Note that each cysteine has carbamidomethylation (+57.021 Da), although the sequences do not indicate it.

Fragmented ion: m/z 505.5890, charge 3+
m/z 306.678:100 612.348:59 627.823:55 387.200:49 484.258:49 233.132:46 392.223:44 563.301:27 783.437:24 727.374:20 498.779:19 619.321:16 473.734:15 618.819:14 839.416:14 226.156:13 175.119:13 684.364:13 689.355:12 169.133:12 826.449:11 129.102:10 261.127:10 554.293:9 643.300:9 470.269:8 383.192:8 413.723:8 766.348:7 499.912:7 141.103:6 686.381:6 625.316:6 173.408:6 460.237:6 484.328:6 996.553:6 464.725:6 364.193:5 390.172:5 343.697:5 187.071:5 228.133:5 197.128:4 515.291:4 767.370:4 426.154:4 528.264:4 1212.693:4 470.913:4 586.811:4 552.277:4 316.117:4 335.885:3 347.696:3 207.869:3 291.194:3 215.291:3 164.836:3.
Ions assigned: y1 +R 175.119, y3 +PD 387.200, y4 +K 515.291, y5 +P 612.348, y5²⁺ 306.678, y6 +D 727.374, y6²⁺ 364.193, y7 +V 826.449, y7²⁺ 413.723, y8²⁺ +L 470.269, y9 +G 996.553, y9²⁺ 498.779, y10²⁺ +E 563.301, y11²⁺ +E 627.823, y12²⁺ +I 684.364, b2 +M(ox)I 261.127, b3 +E 390.172, y10-H2O²⁺ 554.293, y11-H2O²⁺ 618.819, b2-CH4SO 197.128, b8-CH4SO 839.416, a2 233.132, parent-CH4SO³⁺ 484.258, parent-NH3³⁺ 499.912, int EG 187.071, int PK 226.156, int EEG 316.117, y11-H2O²⁺ iso1 619.321
Possible sequences:
  M(ox)IEEGLVDPKPDR | 0.99
Chemical formula: C64H107N17O23S; Error: +0.3 ppm; Protein match: Putative hydrolase YxeP (yxeP, A0A0D8FXT0)

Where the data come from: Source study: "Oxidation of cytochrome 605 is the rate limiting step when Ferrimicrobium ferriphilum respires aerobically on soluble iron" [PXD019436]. The sample was sourced from Ferrimicrobium acidiphilum DSM 19497. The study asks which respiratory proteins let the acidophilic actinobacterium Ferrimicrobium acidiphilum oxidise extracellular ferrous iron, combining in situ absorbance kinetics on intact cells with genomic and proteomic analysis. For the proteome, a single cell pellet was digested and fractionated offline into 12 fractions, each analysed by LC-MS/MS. Experimental condition: strain: DSM 19497; material: cells. The proteins had been digested by trypsin. Setup: Orbitrap Fusion, HCD.